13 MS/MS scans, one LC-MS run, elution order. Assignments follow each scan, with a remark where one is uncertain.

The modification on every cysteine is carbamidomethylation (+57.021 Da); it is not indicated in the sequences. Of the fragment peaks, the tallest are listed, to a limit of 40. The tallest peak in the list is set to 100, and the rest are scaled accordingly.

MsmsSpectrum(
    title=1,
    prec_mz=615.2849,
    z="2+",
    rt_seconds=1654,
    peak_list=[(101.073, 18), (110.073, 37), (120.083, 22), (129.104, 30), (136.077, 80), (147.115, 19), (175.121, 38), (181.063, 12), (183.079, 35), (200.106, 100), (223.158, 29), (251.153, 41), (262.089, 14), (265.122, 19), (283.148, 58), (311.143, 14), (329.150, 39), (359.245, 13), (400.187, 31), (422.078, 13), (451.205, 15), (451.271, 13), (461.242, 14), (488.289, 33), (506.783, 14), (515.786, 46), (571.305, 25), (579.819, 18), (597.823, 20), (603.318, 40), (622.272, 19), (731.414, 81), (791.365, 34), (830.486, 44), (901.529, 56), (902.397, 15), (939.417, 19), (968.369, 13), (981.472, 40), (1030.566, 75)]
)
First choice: YFQGGTN[Deamidated]EANK (weak, 45%); else YFQGGTNEAN[Deamidated]K (very weak, 10%); else something else (weak, 45%)
Labelled peaks under the best match: {"147.115": "y1", "461.242": "y4", "791.365": "y8", "311.143": "b2", "902.397": "y9-17", "451.205": "y9-18^2", "283.148": "a2", "120.083": "immonium F", "136.077": "immonium Y"}

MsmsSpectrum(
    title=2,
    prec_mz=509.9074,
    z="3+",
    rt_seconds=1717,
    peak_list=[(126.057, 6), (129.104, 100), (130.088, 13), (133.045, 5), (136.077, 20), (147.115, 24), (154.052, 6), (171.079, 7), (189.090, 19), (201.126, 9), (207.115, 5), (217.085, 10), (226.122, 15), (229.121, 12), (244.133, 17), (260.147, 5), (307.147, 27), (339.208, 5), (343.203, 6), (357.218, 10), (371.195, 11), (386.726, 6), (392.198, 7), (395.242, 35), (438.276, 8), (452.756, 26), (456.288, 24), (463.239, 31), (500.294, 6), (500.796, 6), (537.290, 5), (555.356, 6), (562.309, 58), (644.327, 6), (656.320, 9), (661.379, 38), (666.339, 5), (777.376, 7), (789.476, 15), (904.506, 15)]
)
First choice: SEN[Ammonia-loss]KEYQEMMKK (very weak, 25%); else SENKEYQ[Ammonia-loss]EMMKK (very weak, 15%); else something else (weak, 60%)
Labelled peaks under the best match: {"147.115": "y1", "537.290": "y4", "666.339": "y5", "656.320": "y10^2", "217.085": "b2", "129.104": "y1-18", "130.088": "y1-17", "777.376": "y6-17", "189.090": "a2", "136.077": "immonium Y"}

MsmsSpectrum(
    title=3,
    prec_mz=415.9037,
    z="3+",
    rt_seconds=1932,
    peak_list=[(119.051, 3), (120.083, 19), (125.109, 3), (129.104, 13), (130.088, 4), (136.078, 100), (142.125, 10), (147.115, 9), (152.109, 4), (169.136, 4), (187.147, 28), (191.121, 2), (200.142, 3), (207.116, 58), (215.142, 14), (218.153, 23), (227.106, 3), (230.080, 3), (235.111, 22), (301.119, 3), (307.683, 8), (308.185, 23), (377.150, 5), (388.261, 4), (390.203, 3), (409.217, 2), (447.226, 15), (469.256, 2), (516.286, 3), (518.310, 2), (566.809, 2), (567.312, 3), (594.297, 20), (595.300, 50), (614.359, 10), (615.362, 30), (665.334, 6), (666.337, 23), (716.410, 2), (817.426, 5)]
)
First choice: no peptide assigned

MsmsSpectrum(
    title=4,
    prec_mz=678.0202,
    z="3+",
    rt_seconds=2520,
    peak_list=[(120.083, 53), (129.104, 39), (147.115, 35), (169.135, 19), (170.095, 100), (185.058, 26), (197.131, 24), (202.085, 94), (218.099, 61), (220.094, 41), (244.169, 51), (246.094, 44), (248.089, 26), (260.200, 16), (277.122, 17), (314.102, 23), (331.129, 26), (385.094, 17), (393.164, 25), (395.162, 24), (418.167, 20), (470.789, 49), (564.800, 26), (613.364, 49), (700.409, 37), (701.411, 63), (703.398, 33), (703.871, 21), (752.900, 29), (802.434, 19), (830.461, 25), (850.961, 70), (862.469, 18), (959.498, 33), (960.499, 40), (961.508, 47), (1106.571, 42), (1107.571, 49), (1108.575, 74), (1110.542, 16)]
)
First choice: SNEPVVSEEVVLTKKEDE at M+1 (strong, 90%)
Explained intensity: 20%
Organism: Carnobacterium maltaromaticum
Labelled peaks: {"862.469": "y7", "752.900": "y13^2", "802.434": "y14^2", "850.961": "y15^2", "202.085": "b2", "331.129": "b3", "185.058": "b2-17", "314.102": "b3-17"}

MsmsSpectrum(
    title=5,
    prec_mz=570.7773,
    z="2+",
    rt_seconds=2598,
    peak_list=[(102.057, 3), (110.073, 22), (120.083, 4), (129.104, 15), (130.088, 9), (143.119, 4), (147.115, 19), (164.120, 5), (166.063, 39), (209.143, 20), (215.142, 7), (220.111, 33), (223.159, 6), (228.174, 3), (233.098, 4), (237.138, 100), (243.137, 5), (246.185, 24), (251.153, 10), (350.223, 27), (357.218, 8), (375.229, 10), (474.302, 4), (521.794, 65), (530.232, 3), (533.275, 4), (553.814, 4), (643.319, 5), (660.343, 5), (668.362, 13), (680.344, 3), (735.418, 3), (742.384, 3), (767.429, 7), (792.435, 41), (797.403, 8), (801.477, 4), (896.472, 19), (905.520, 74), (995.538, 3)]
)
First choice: IEW[Dioxidation]FGSNGKA (very weak, 35%); else something else (moderate, 65%)
Labelled peaks: {"533.275": "y6", "680.344": "y7", "243.137": "b2", "215.142": "a2", "120.083": "immonium F"}

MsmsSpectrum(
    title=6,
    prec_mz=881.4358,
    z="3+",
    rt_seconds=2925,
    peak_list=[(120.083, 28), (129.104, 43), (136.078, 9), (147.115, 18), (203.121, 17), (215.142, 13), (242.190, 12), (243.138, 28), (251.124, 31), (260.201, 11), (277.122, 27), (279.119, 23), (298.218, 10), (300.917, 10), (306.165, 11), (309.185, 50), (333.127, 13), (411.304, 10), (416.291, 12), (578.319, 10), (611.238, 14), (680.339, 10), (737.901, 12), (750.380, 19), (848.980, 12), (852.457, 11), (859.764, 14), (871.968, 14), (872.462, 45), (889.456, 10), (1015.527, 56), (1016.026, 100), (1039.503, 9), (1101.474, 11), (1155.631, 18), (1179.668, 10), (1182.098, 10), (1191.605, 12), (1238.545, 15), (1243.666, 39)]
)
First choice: FMANM[Oxidation]PTEEVFTAPDANRADGVIK at M+2 (strong, 90%)
Explained intensity: 48%
Organism: Carnobacterium maltaromaticum
Labelled peaks: {"147.115": "y1", "260.201": "y2", "416.291": "y4", "1155.631": "y11", "578.319": "y11^2", "737.901": "y14^2", "1015.527": "y19^2", "279.119": "b2", "611.238": "b5", "129.104": "y1-18", "242.190": "y2-18", "251.124": "a2", "333.127": "int(ANM[Oxidation])", "120.083": "immonium F", "1016.026": "y19^2+i"}

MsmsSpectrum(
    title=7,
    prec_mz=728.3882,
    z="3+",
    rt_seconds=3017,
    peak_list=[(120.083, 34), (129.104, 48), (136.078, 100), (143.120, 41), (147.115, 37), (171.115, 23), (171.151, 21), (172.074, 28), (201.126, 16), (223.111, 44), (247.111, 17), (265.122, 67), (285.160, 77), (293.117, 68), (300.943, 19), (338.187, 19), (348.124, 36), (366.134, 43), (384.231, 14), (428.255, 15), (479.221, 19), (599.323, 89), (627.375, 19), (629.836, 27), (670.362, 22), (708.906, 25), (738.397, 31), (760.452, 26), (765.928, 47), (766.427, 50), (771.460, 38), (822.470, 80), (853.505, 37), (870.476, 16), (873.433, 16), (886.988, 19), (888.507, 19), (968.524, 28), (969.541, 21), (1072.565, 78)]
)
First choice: M[Oxidation]EVTKLEGNQFQAMVAIGAK at M+2 (weak, 45%); else AVEGGVDIKEVNVGSMAHSVGK (very weak, 5%); else something else (weak, 50%)
Labelled peaks under the best match: {"147.115": "y1", "760.452": "y8", "888.507": "y9", "201.126": "y2-17", "120.083": "immonium F"}

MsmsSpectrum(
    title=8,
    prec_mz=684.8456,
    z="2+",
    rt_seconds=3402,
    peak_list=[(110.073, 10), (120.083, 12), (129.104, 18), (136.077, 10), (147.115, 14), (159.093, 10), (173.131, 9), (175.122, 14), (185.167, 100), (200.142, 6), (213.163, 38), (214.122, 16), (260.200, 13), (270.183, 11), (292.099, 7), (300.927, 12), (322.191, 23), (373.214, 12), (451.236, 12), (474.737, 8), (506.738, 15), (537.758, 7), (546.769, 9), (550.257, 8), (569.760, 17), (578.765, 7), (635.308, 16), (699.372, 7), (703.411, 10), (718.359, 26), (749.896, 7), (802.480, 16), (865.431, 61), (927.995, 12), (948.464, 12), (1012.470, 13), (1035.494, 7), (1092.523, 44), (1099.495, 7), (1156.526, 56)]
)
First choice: VLGSM[Oxidation]FD[Dehydrated]GIEFR (strong, 85%); else something else (very weak, 15%)
Mass error: +16.3 ppm
Explained intensity: 72%
Labelled peaks: {"175.122": "y1", "322.191": "y2", "451.236": "y3", "718.359": "y6", "865.431": "y7", "1012.470": "y8", "506.738": "y8^2", "1099.495": "y9", "550.257": "y9^2", "1156.526": "y10", "578.765": "y10^2", "635.308": "y11^2", "213.163": "b2", "270.183": "b3", "948.464": "y8-64", "474.737": "y8-64^2", "1092.523": "y10-64", "546.769": "y10-64^2", "569.760": "y10-18^2", "185.167": "a2", "292.099": "int(GSM[Oxidation])", "120.083": "immonium F"}

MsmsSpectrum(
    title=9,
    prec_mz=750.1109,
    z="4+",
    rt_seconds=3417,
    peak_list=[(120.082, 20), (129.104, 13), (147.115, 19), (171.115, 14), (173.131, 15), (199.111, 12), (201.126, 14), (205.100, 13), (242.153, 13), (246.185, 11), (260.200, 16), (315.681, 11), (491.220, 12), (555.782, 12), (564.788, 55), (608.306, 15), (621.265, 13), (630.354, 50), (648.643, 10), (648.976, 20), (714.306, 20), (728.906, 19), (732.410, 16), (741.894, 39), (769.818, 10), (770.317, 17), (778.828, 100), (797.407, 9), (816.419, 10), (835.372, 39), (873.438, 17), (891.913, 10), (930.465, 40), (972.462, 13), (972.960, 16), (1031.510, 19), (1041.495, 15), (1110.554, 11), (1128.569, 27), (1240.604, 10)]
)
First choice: NN[Deamidated]GGGHANHSFFWEILSPTGGGEPTGEVK (moderate, 70%); else NNGGGHAN[Deamidated]HSFFWEILSPTGGGEPTGEVK (very weak, 10%); else N[Deamidated]NGGGHANHSFFWEILSPTGGGEPTGEVK (very weak, 5%)
Labelled peaks under the best match: {"147.115": "y1", "246.185": "y2", "630.354": "y6", "315.681": "y6^2", "816.419": "y8", "873.438": "y9", "930.465": "y10", "1031.510": "y11", "1128.569": "y12", "564.788": "y12^2", "608.306": "y13^2", "621.265": "b12^2", "714.306": "b13^2", "778.828": "b14^2", "835.372": "b15^2", "891.913": "b16^2", "129.104": "y1-18", "1110.554": "y12-18", "555.782": "y12-18^2", "769.818": "b14-18^2", "770.317": "b14-17^2", "171.115": "int(PT-28)", "173.131": "int(LS-28)", "199.111": "int(PT)", "201.126": "int(LS)", "120.082": "immonium F"}

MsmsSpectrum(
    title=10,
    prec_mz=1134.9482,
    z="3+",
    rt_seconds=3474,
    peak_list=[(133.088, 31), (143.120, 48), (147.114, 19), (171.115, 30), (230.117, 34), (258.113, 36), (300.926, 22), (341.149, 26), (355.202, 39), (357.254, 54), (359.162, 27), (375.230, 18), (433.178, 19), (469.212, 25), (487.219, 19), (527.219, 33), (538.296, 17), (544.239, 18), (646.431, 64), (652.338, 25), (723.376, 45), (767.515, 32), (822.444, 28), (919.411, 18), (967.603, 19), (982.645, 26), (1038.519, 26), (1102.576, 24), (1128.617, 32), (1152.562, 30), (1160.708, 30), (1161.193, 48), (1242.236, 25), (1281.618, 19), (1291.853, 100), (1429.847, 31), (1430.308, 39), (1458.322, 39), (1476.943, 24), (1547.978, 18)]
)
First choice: QETQGPYDYGDTILTTAAGQPLVSKPVTLPIK at M+1 (strong, 90%)
Explained intensity: 55%
Organism: Carnobacterium maltaromaticum
Labelled peaks: {"147.114": "y1", "357.254": "y3", "767.515": "y7", "982.645": "y9", "1291.853": "y12", "646.431": "y12^2", "1476.943": "y14", "1547.978": "y15", "967.603": "y19^2", "1242.236": "y24^2", "1458.322": "y28^2", "258.113": "b2", "359.162": "b3", "487.219": "b4", "544.239": "b5", "341.149": "b3-18", "469.212": "b4-18", "527.219": "b5-17", "230.117": "a2", "1128.617": "parent-18^3", "433.178": "int(GPYD)"}

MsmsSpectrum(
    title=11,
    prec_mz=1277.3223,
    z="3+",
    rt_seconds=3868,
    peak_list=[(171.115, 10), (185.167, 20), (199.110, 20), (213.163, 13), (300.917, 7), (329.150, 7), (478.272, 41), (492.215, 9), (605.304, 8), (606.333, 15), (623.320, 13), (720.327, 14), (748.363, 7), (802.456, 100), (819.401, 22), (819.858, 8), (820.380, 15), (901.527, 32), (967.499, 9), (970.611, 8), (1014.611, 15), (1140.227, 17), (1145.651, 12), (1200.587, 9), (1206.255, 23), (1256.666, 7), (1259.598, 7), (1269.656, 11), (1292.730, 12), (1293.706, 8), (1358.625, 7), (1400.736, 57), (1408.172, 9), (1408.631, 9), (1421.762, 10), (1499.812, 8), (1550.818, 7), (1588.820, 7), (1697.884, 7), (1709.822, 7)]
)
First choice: VLPTPMM[Oxidation]NIINGGSHSDAPIAFQ[Deamidated]EFMIVPVGAPSFK (weak, 40%); else VLPTPM[Oxidation]MNIINGGSHSDAPIAFQ[Deamidated]EFMIVPVGAPSFK (weak, 40%); else VLPTPM[Oxidation]MNIIN[Deamidated]GGSHSDAPIAFQEFMIVPVGAPSFK (very weak, 10%); else something else (very weak, 10%)
Organism: Carnobacterium maltaromaticum
Labelled peaks under the best match: {"478.272": "y4", "606.333": "y6", "802.456": "y8", "901.527": "y9", "1014.611": "y10", "1145.651": "y11", "1292.730": "y12", "1421.762": "y13", "1550.818": "y14", "1697.884": "y15", "213.163": "b2", "185.167": "a2", "171.115": "int(PT-28)", "199.110": "int(PT)"}

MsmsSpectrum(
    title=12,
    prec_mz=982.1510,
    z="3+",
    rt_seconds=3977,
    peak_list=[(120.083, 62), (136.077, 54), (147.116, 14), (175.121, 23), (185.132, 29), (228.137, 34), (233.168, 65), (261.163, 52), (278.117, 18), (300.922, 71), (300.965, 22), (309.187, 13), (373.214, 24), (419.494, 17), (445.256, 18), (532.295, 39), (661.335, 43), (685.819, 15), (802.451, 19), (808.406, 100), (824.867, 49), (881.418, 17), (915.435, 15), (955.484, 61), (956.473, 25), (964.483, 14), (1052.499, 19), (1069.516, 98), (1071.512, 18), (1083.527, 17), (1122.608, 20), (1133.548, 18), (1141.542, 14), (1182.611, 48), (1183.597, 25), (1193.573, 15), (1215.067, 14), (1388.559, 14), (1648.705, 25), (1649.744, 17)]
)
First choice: FLYSAFHQFDNYDIINFFESNGVR at M+1 (strong, 90%)
Explained intensity: 66%
Labelled peaks: {"175.121": "y1", "445.256": "y4", "532.295": "y5", "661.335": "y6", "808.406": "y7", "955.484": "y8", "1069.516": "y9", "1182.611": "y10", "261.163": "b2", "685.819": "b11^2", "1648.705": "b13", "824.867": "b13^2", "881.418": "b14^2", "1052.499": "y9-17", "233.168": "a2", "228.137": "int(IN)", "278.117": "int(NY)", "120.083": "immonium F", "136.077": "immonium Y"}

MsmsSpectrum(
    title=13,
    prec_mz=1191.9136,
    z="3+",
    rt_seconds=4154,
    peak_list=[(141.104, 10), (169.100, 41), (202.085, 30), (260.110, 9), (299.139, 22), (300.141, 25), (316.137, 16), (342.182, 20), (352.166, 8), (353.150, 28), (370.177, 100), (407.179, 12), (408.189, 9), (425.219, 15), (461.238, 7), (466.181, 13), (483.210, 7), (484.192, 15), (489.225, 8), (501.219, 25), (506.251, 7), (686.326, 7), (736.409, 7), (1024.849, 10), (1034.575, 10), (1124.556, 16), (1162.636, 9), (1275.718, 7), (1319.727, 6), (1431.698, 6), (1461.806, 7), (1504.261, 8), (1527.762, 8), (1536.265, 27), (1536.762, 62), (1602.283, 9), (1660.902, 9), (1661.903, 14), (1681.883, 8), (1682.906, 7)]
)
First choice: SNPAMPLDTCVAM[Oxidation]TQ[Deamidated]GSIGYWLQNALENAFKK at M+1 (strong, 90%)
Explained intensity: 76%
Organism: Carnobacterium maltaromaticum
Labelled peaks: {"736.409": "y6", "1034.575": "y9", "1162.636": "y10", "1275.718": "y11", "1461.806": "y12", "1681.883": "y14", "1431.698": "y25^2", "1536.762": "y27^2", "1602.283": "y28^2", "1124.556": "y30^3", "202.085": "b2", "299.139": "b3", "370.177": "b4", "501.219": "b5", "1527.762": "y27-18^2", "352.166": "b4-18", "353.150": "b4-17", "483.210": "b5-18", "484.192": "b5-17", "342.182": "a4", "141.104": "int(PA-28)", "169.100": "int(PA)", "260.110": "int(CV)", "300.141": "int(PAM)", "407.179": "int(GYW)", "686.326": "int(PLDTCV)"}

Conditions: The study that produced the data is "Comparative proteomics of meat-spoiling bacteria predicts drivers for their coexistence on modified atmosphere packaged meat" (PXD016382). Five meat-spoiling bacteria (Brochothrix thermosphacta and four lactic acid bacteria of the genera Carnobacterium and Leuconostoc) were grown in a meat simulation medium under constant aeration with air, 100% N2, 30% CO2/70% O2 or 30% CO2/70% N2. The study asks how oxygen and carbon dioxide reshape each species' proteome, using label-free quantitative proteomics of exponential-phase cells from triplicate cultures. Sample conditions: material: bacterial cells; medium: meat simulation medium; time: exponential growth phase. Proteolytic enzyme: trypsin. Measured on Q Exactive HF-X (HCD).